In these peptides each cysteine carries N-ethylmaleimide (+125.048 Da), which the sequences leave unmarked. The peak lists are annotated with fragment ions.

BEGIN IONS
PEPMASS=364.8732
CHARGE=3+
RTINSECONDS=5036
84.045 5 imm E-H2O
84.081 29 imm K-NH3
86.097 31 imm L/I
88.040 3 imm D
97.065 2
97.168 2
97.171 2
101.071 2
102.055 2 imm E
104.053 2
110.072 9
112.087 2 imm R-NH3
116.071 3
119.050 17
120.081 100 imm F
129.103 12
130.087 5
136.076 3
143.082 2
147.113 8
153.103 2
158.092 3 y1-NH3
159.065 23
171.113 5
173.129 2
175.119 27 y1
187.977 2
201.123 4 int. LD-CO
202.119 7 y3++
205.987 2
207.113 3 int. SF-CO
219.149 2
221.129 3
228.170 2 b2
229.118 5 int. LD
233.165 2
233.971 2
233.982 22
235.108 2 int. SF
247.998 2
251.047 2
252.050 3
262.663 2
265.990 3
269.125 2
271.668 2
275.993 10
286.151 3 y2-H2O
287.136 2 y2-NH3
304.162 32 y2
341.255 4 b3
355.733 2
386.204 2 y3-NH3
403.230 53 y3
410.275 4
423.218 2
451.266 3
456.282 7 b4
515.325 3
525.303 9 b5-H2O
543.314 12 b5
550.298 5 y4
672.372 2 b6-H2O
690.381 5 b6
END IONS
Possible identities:
1. KVLDSFVER: 99%
Mass error: +0.2 ppm; Cleavages seen: 7 of 8; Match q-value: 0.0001; Order taken from the database: K1-V2

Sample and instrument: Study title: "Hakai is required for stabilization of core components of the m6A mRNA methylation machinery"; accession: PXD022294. Organism(s): Drosophila melanogaster. The digesting enzyme was trypsin. Precursors were fragmented using HCD; instrument: Q Exactive Plus.